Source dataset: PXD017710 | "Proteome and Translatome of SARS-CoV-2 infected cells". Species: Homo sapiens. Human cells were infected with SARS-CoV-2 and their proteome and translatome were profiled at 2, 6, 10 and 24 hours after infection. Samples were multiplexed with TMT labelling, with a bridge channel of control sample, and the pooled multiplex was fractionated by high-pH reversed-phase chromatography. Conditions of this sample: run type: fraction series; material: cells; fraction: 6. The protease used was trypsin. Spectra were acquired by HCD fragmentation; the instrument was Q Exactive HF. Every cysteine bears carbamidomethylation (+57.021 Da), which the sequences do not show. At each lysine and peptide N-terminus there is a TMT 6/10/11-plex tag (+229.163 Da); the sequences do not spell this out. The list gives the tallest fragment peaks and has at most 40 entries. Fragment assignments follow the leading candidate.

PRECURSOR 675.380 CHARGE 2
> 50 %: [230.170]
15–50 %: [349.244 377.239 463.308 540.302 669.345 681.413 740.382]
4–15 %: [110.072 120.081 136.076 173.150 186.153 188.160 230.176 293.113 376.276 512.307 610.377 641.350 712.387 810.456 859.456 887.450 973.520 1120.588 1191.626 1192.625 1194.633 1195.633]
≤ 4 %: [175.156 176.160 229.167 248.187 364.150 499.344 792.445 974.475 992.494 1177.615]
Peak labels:
mz,ion
376.276,y(1)
463.308,y(2)
610.377,y(3)
681.413,y(4)
810.456,y(5)
973.520,y(6)
377.239,b(1)
540.302,b(2)
669.345,b(3)
740.382,b(4)
887.450,b(5)
974.475,b(6)
792.445,y(5)-H2O
349.244,a(1)
512.307,a(2)
641.350,a(3)
712.387,a(4)
859.456,a(5)
293.113,internal-YE
364.150,internal-YEA
120.081,immonium F
136.076,immonium Y
230.170,cleaved tag
Putative peptide: FYEAFSK (confidence 99%)
Modifications: only the fixed ones
Chemical formula: C60[13C]8H98N10[15N]2O16
Share of listed intensity explained: 81%
Cleavages seen: 6 of 6
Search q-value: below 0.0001
Source protein: Heat shock protein HSP 90-beta (HSP90AB1, P08238)
Position in protein: 429-435
Neutral mass: 1348.745 Da